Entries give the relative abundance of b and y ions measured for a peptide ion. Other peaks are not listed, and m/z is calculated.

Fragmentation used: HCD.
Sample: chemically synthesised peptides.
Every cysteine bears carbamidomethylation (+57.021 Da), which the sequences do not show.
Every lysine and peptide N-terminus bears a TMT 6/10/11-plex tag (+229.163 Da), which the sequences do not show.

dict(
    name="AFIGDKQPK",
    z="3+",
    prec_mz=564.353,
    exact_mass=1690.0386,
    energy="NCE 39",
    peak_list=[(237.168,2,"y2(2+)"),(301.207,40,"b1"),(376.276,22,"y1"),(448.276,33,"b2"),(473.328,81,"y2"),(479.826,100,"y4(2+)"),(537.340,4,"y5(2+)"),(545.837,24,"b6(2+)"),(561.360,20,"b3"),(565.850,30,"y6(2+)"),(601.387,8,"y3"),(609.866,31,"b7(2+)"),(618.381,5,"b4"),(622.392,16,"y7(2+)"),(695.927,22,"y8(2+)"),(733.408,49,"b5"),(1130.693,3,"y6"),(1218.725,3,"b7")]
)

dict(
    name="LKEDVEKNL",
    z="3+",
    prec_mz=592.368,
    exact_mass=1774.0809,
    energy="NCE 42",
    peak_list=[(132.102,1,"y1"),(246.145,2,"y2"),(302.205,2,"y3(2+)"),(343.254,18,"b1"),(350.760,6,"b2(2+)"),(415.281,12,"b3(2+)"),(472.794,100,"b4(2+)"),(522.329,7,"b5(2+)"),(586.850,12,"b6(2+)"),(603.403,18,"y3"),(700.512,1,"b2"),(716.924,6,"y8(2+)"),(732.445,10,"y4"),(829.555,1,"b3"),(831.514,15,"y5"),(944.582,10,"b4"),(946.541,6,"y6"),(1043.650,2,"b5"),(1075.583,3,"y7"),(1172.693,4,"b6")]
)

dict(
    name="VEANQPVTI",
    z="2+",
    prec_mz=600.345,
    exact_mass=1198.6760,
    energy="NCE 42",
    peak_list=[(132.102,12,"y1"),(233.150,37,"y2"),(329.239,34,"b1"),(429.271,3,"y4"),(458.281,75,"b2"),(529.318,71,"b3"),(643.361,94,"b4"),(742.409,2,"y7"),(771.420,100,"b5"),(868.473,5,"b6")]
)

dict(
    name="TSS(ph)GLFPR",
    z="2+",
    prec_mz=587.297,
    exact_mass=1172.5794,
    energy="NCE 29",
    peak_list=[(175.119,27,"y1"),(272.172,100,"y2"),(331.218,14,"b1"),(418.250,6,"b2"),(419.240,70,"y3"),(532.324,8,"y4"),(589.346,62,"y5"),(755.354,27,"b5"),(756.344,9,"y6"),(902.422,34,"b6")]
)

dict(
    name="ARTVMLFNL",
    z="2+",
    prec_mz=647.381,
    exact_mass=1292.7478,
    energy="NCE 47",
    peak_list=[(132.102,19,"y1"),(246.145,18,"y2"),(301.207,30,"b1"),(329.216,40,"b4(2+)"),(394.736,100,"b5(2+)"),(451.278,33,"b6(2+)"),(457.308,18,"b2"),(524.812,16,"b7(2+)"),(558.356,9,"b3"),(657.424,42,"b4"),(788.465,79,"b5"),(901.549,35,"b6"),(1048.617,5,"b7")]
)